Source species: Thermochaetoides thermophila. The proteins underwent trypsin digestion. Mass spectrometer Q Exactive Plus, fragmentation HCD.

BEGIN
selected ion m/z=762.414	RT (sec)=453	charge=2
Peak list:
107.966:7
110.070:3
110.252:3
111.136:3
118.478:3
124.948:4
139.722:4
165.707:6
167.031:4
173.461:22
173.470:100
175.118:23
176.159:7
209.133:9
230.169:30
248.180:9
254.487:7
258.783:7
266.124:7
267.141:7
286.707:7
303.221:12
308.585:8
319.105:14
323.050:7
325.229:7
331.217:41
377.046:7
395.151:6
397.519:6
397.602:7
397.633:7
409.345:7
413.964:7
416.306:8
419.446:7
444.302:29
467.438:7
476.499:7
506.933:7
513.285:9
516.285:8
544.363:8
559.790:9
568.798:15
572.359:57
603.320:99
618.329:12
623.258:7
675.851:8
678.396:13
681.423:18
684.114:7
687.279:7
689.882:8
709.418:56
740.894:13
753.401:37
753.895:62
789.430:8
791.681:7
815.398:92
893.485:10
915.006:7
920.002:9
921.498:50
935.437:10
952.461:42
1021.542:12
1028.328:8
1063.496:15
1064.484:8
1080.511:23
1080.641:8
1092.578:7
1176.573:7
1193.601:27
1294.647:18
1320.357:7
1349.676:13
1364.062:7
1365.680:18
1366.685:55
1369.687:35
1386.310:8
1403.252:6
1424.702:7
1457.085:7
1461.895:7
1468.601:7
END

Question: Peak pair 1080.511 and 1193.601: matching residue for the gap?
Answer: The residue mass of leucine or isoleucine (L/I) is 113.084, which matches the gap of 113.090.

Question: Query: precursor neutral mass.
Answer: With 1.00728 as the proton mass, (m/z − 1.00728) × 2 = 1522.813 Da.

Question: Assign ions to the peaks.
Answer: 175.12 (y1); 516.29 (y4); 603.32 (y5); 815.40 (y7); 952.46 (y8); 1080.51 (y9); 1193.60 (y10); 331.22 (b1); 444.30 (b2); 572.36 (b3); 709.42 (b4); 921.50 (b6); 568.80 (b8 2+); 618.33 (b9 2+); 935.44 (y8-NH3); 1063.50 (y9-NH3); 1176.57 (y10-NH3); 559.79 (b8-H2O 2+); 303.22 (a1); 416.31 (a2); 544.36 (a3); 681.42 (a4); 753.40 (p-H2O 2+); 753.90 (p-NH3 2+); 266.12 (int. QH); 110.07 (imm(H)); 230.17 (tag ion)

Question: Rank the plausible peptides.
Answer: [TMT6plex]-TIQHPDSQVNR
Match confidence: strong
Lower-ranked matches: none

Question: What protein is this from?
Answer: Target of rapamycin complex subunit LST8 (CTHT_0062750, G0SE76, Chaetomium thermophilum), residues 27 to 37.

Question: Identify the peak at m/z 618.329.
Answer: It is b9 2+ at m/z 618.329: the first 9 residues (TIQHPDSQV), charge 2+.

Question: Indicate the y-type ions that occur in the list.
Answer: y1, y4, y5, y7, y8, y9 and y10.

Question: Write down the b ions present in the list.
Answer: b1, b2, b3, b4, b6, b8 and b9.